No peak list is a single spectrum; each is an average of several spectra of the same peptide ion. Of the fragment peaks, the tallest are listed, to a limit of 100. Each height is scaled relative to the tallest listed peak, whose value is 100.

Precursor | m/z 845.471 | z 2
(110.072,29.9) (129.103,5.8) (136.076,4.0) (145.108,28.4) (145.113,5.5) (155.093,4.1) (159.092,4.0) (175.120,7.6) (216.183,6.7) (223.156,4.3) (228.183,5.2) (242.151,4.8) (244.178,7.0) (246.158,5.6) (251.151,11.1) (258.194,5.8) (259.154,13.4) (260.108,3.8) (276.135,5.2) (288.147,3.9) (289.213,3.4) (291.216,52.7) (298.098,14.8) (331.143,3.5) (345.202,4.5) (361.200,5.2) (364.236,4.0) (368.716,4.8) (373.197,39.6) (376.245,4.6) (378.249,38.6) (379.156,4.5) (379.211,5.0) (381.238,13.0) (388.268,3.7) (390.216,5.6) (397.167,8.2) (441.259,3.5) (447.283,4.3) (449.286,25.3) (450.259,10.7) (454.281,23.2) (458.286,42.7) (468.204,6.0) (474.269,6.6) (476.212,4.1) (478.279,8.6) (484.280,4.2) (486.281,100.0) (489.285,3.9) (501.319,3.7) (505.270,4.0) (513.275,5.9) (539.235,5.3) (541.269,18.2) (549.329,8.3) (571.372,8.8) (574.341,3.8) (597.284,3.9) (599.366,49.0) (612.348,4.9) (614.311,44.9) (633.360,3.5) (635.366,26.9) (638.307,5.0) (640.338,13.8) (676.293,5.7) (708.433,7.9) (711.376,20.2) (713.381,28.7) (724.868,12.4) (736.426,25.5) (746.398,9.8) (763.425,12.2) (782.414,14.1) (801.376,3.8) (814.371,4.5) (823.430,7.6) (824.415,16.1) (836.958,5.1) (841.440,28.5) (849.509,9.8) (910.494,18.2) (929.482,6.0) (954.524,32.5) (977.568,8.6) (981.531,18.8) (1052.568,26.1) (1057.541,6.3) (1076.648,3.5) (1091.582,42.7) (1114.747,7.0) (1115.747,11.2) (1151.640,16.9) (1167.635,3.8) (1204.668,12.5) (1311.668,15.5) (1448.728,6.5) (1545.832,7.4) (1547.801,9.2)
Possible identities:
1) (itraq4)-NNLIHLQVC(cam)YK(itraq4) (confidence 99%)
PTMs: an iTRAQ 4-plex tag on the N-terminus, carbamidomethylation on C9 and an iTRAQ 4-plex tag on K11
Chemical formula: C70[13C]6H124N20[15N]2O19S
Explained intensity: 55%
Bond coverage: 10 of 10
Residues the ladder does not order: none
Peaks accounted for:
486.28 → b3
291.22 → y1
599.37 → b4
614.31 → y3
458.29 → a3
1091.58 → y7
373.20 → b2
954.52 → y6
110.07 → immonium H
713.38 → y4
841.44 → y5
145.11 → tag ion
736.43 → b5
454.28 → y2
824.42 → y5-NH3
259.15 → b1
1204.67 → y8
251.15 → internal IH
849.51 → b6
571.37 → a4
977.57 → b7
478.28 → internal NLIH
708.43 → a5
836.96 → prec-NH3++
379.21 → internal HLQ
242.15 → internal LQ
368.72 → b5++
345.20 → a2
223.16 → internal IH-CO
136.08 → immonium Y
364.24 → internal LIH
597.28 → y3-NH3
489.29 → b7++
260.11 → internal VC(cam)
1076.65 → b8

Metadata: Organism(s): Plasmodium falciparum. The experiment used HCD for fragmentation.